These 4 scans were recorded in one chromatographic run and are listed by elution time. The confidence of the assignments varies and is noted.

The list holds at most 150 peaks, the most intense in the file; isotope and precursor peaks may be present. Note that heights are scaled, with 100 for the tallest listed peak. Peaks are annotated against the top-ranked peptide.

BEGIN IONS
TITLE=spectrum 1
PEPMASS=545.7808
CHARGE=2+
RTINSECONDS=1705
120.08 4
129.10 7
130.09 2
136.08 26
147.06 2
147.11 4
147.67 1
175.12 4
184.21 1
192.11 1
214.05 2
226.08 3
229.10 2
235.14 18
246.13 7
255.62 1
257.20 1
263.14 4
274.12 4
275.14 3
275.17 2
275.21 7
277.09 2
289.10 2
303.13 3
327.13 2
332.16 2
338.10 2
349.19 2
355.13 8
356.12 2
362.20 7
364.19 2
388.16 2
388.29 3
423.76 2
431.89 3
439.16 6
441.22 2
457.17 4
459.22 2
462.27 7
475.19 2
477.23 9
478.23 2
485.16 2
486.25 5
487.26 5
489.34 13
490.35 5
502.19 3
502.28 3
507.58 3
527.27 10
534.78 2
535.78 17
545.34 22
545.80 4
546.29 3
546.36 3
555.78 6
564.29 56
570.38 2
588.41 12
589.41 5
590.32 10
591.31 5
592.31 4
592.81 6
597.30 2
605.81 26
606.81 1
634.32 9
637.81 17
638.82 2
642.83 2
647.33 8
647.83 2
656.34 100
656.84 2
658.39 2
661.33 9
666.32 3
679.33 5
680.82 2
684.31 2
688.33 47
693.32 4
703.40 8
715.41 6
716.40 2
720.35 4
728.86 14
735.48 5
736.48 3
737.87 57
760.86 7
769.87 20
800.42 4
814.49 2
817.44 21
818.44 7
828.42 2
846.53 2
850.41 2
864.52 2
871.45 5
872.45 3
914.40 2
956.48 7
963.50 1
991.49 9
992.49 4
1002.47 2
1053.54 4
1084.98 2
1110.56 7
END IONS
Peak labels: 147.11 (y1 +K); 275.17 (y3 +GA); 362.20 (y4 +S); 477.23 (y5 +D); 590.32 (y6 +I); 703.40 (y7 +L); 817.44 (y8 +N); 991.49 (y9 +C(pam)); 274.12 (b2 +VC(pam)); 388.16 (b3 +N); 129.10 (y1-H2O); 130.09 (y1-NH3); 459.22 (y5-H2O); 800.42 (y8-NH3); 597.30 (b5-NH3); 246.13 (a2); 478.23 (y5 iso1); 591.31 (y6 iso1); 818.44 (y8 iso1); 992.49 (y9 iso1)
Sequence: VC(pam)NLIDSGAK (about even)
Measured neutral mass: 1089.547 Da

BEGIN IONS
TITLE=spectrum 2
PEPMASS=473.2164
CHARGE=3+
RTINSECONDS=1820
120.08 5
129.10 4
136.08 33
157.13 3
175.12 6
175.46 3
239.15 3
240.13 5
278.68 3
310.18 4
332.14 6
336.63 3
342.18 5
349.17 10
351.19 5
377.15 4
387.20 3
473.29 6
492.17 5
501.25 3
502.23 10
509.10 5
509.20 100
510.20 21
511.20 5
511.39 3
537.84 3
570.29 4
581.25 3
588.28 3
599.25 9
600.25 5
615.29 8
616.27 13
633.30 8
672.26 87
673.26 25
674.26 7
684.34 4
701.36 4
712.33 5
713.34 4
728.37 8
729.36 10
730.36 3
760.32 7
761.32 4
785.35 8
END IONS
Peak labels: 175.12 (y1 +R); 349.17 (y2 +C(pam)); 509.20 (y3 +C(cam)); 672.26 (y4 +Y); 336.63 (y4++); 785.35 (y5 +L); 633.30 (b5); 332.14 (y2-NH3); 492.17 (y3-NH3); 239.15 (b2-H2O); 240.13 (b2-NH3); 120.08 (b2-H2O++); 387.20 (b3-NH3); 501.25 (b4-H2O); 502.23 (b4-NH3); 615.29 (b5-H2O); 616.27 (b5-NH3); 728.37 (b6-H2O); 729.36 (b6-NH3); 377.15 (int. FDN); 136.08 (immonium Y); 510.20 (y3 iso1); 511.20 (y3 iso2); 673.26 (y4 iso1); 674.26 (y4 iso2)
Sequence: QKFDNLYC(cam)C(pam)R (highly likely)
Backbone bonds with an ion: 5 of 9
Measured neutral mass: 1416.627 Da

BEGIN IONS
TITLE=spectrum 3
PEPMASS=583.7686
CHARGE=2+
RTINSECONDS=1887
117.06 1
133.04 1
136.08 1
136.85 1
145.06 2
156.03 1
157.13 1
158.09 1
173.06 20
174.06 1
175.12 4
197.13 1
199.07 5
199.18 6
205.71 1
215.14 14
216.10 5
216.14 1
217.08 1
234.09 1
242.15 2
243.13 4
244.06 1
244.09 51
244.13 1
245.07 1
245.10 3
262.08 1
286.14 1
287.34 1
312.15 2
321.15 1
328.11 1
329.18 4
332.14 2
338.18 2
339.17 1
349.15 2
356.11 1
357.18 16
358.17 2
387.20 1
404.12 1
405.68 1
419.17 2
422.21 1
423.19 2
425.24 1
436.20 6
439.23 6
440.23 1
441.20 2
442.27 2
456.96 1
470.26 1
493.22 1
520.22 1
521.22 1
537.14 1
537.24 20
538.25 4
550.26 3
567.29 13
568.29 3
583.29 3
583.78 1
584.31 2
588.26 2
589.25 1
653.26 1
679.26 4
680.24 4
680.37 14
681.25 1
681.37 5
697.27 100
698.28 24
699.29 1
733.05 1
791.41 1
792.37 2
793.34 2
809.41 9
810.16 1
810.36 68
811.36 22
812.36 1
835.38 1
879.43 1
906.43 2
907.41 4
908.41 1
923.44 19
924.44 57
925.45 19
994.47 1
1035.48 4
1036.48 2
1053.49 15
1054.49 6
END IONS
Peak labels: 175.12 (y1 +R); 436.20 (y3 +SC(pam)); 537.24 (y4 +T); 697.27 (y5 +C(cam)); 810.36 (y6 +I); 405.68 (y6++); 923.44 (y7 +L); 994.47 (y8 +A); 173.06 (b2 +DG); 244.09 (b3 +A); 357.18 (b4 +L); 470.26 (b5 +I); 158.09 (y1-NH3); 332.14 (y2-NH3); 419.17 (y3-NH3); 520.22 (y4-NH3); 679.26 (y5-H2O); 680.24 (y5-NH3); 339.17 (b4-H2O); 145.06 (a2); 216.10 (a3); 329.18 (a4); 234.09 (int. C(cam)T-CO); 242.15 (int. GAL); 262.08 (int. C(cam)T); 387.20 (int. LIC(cam)); 133.04 (immonium C(cam)); 174.06 (b2 iso1); 245.10 (b3 iso1); 521.22 (y4-NH3 iso1); 538.25 (y4 iso1); 681.25 (y5-NH3 iso1); 698.28 (y5 iso1); 699.29 (y5 iso2); 811.36 (y6 iso1); 812.36 (y6 iso2)
Sequence: DGALIC(cam)TSC(pam)R (more likely than not)
Measured neutral mass: 1165.523 Da

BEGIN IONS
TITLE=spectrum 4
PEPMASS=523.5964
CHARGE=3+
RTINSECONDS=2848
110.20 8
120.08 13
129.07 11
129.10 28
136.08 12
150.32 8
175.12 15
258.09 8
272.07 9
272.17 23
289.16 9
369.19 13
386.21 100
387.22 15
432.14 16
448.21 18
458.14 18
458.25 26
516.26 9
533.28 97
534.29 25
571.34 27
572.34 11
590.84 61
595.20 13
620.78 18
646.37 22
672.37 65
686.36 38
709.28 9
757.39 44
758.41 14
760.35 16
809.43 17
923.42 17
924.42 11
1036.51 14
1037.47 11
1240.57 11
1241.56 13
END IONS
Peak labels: 175.12 (y1 +R); 289.16 (y3 +GG); 386.21 (y4 +P); 533.28 (y5 +F); 646.37 (y6 +I); 809.43 (y7 +Y); 1240.57 (y10 +PC(pam)C(cam)); 620.78 (y10++); 760.35 (b6); 923.42 (b7 +Y); 1036.51 (b8 +I); 369.19 (y4-NH3); 516.26 (y5-NH3); 432.14 (int. PC(pam)C(cam)); 120.08 (immonium F); 136.08 (immonium Y); 387.22 (y4 iso1); 534.29 (y5 iso1); 924.42 (b7 iso1); 1241.56 (y10 iso1)
Sequence: LSKPC(pam)C(cam)YIFPGGR (more likely than not)
Measured neutral mass: 1567.767 Da

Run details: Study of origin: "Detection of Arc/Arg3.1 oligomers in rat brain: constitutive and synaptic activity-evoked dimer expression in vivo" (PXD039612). Species sampled: Rattus norvegicus. enzyme=trypsin. Instrument = Orbitrap Exploris 480; fragmentation = HCD.